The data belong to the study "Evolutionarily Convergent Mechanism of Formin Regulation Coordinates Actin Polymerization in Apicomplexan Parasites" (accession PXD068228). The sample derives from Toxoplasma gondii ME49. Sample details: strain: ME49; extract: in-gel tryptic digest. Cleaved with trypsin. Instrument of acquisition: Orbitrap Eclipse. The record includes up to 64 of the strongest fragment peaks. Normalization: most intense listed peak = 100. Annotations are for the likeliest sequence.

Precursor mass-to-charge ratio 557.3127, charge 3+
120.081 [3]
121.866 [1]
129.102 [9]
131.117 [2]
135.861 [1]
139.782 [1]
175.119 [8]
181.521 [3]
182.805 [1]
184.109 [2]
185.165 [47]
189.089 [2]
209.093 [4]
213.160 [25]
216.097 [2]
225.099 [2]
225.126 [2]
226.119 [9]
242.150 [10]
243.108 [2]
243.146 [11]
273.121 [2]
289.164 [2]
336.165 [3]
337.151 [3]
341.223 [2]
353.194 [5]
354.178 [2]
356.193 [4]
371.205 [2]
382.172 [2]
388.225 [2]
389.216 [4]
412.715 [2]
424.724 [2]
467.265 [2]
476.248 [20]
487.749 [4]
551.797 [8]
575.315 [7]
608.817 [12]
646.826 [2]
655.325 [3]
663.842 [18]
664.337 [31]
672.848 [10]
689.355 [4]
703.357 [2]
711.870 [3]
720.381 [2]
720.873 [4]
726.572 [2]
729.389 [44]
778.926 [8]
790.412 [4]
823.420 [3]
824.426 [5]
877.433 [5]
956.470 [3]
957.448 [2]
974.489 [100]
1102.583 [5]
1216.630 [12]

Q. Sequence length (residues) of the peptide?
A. 15 residues.

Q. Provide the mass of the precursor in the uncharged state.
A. 1668.916 Da, where the mass equals 3 times (m/z − 1.00728).

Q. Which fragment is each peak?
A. y1 (175.119), a2 (185.165), internal ST (189.089), b2 (213.160), internal TN (216.097), internal IQ (242.150), internal QN (243.108), internal NK (243.146), y2-NH3 (273.121), internal IQN (356.193), y3-H2O (371.205), y3 (389.216), y4 (476.248), y9 2+ (487.749), y10 2+ (551.797), y5 (575.315), y11 2+ (608.817), y12-H2O 2+ (663.842), y12-NH3 2+ (664.337), y12 2+ (672.848), y6 (689.355), y13-H2O 2+ (720.381), y13-NH3 2+ (720.873), y13 2+ (729.389), y14 2+ (778.926), y7 (790.412), y8 (877.433), y9 (974.489), y10 (1102.583), y11 (1216.630)

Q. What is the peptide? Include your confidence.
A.
1) LVIQNKPSTNVSVDR (0.99)

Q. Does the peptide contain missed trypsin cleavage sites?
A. Missed cleavages: none.